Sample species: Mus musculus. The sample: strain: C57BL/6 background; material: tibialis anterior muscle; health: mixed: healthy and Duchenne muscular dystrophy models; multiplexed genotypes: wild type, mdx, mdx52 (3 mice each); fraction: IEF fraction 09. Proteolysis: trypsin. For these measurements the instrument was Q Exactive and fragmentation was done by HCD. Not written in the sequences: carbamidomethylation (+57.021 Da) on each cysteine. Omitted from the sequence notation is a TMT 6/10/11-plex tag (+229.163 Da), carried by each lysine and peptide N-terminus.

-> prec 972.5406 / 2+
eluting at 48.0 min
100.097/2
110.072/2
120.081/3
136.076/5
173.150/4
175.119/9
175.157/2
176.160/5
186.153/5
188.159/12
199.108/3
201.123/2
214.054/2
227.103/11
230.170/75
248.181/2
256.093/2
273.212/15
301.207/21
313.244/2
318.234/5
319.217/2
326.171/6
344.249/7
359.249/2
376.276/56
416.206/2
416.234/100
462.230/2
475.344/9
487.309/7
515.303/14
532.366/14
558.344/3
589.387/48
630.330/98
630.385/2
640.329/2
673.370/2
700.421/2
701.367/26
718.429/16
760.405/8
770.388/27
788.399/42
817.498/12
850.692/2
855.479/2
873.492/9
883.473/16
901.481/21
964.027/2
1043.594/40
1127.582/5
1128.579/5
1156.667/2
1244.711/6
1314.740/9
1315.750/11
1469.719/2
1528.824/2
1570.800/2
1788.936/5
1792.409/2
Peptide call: ADVDASLPEVEGGVK, very high
Modified residues: only the fixed ones; Molecular formula: C79[13C]8H144N18[15N]2O29; Backbone bonds with an ion: 13 of 14; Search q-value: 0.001; Species: Mus musculus; Stretches of unproven order: P8-E9
Labelled peaks:
- int(PE-CO), 199.108
- int(SL), 201.123
- int(PE), 227.103
- tag ion, 230.170
- a1, 273.212
- b1, 301.207
- int(PEV), 326.171
- y1-NH3, 359.249
- y1, 376.276
- b2, 416.234
- y2, 475.344
- a3, 487.309
- b3, 515.303
- y3, 532.366
- y4, 589.387
- b4, 630.330
- a5, 673.370
- y5-H2O, 700.421
- b5, 701.367
- y5, 718.429
- a6, 760.405
- b6-H2O, 770.388
- b6, 788.399
- y6, 817.498
- a7, 873.492
- b7-H2O, 883.473
- b7, 901.481
- prec-NH3++, 964.027
- y8, 1043.594
- b9, 1127.582
- b9 13C, 1128.579
- y9, 1156.667
- y11, 1314.740
- y11 13C, 1315.750
- b13, 1469.719